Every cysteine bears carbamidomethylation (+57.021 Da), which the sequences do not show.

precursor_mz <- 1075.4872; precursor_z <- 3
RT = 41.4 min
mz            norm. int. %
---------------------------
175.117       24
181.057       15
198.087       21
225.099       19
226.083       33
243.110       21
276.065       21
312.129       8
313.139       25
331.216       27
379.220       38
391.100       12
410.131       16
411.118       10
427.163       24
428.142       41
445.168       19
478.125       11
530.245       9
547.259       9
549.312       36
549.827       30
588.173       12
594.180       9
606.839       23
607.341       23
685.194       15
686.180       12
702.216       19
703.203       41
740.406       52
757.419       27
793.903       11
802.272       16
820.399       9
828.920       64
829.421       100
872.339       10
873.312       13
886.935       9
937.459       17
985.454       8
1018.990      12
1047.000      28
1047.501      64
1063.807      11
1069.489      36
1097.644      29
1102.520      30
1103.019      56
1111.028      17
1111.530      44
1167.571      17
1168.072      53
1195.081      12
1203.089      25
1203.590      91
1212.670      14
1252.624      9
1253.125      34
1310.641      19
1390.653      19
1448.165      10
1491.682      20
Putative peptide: QNSDCDVAIQGYTDASGN[Deamidated]DDINIPLSERR (prob. 0.65); alternatively QNSDCDVAIQGYTDASGNDDIN[Deamidated]IPLSERR (prob. 0.30)
Too few site-determining ions to place the modification firmly.
Peaks accounted for for the leading candidate:
175.12,y1
331.22,y2
757.42,y6
379.22,y6(2+)
1097.64,y9
1212.67,y10
606.84,y10(2+)
793.90,y14(2+)
829.42,y15(2+)
886.94,y16(2+)
937.46,y17(2+)
1018.99,y18(2+)
1047.50,y19(2+)
1111.53,y20(2+)
1168.07,y21(2+)
1203.59,y22(2+)
1253.13,y23(2+)
1310.64,y24(2+)
1390.65,y25(2+)
1448.17,y26(2+)
1491.68,y27(2+)
243.11,b2
445.17,b4
740.41,y6-NH3
820.40,y15-H2O(2+)
1102.52,y20-H2O(2+)
1103.02,y20-NH3(2+)
1195.08,y22-NH3(2+)
225.10,b2-H2O
226.08,b2-NH3
312.13,b3-H2O
427.16,b4-H2O
428.14,b4-NH3
588.17,b5-NH3
702.22,b6-H2O
703.20,b6-NH3
802.27,b7-NH3
872.34,b8-H2O
873.31,b8-NH3
1069.49,precursor-H2O(3+)
276.07,int DC
478.13,int SDCD
607.34,y10(2+)+i

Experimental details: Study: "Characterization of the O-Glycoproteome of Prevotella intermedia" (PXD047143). Sample origin: Prevotella intermedia ATCC 25611 = DSM 20706. Conditions of this sample: strain: ATCC 25611. The protease here was trypsin. Instrument used: Orbitrap Fusion Lumos.